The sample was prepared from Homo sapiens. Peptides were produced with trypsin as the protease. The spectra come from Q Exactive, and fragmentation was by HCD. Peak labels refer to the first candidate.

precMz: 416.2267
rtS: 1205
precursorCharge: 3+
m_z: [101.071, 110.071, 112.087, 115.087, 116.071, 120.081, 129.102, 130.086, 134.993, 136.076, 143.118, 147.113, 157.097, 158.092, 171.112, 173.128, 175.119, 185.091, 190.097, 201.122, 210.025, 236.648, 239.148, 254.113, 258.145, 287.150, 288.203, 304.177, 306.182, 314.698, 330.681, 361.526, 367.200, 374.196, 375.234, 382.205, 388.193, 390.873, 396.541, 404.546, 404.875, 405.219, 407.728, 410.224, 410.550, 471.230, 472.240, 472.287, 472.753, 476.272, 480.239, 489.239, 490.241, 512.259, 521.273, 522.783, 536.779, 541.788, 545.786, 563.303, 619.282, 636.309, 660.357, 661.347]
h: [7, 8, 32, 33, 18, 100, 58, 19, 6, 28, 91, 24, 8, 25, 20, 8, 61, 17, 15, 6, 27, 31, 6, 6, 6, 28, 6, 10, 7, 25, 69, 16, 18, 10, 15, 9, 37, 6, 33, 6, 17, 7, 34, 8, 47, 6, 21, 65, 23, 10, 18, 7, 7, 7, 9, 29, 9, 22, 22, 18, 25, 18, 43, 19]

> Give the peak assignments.
y1 +R 175.119; y2 +L 288.203; y3 +S 375.234; y4 +P 472.287; y4^2+ 236.648; y5^2+ +R 314.698; y7^2+ +GE 407.728; b2 +FR 304.177; b4 +EG 490.241; b5 +E 619.282; b6^2+ +R 388.193; b8^2+ +PS 480.239; b9^2+ +L 536.779; y1-NH3 158.092; y5-NH3^2+ 306.182; y9-NH3^2+ 541.788; b2-NH3 287.150; b8-H2O^2+ 471.230; parent-H2O^3+ 410.224; parent-NH3^3+ 410.550; PS-CO internal 157.097; SL-CO internal 173.128; PS internal 185.091; SL internal 201.122; immonium R-NH3 112.087; immonium F 120.081

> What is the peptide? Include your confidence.
FREGERPSLR
Confidence: 99%
Alternative assignments: none

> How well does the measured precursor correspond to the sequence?
Expected m/z 416.2265; deviation +0.4 ppm.

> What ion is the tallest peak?
Peak at m/z 120.081, assigned immonium F: the immonium ion of phenylalanine.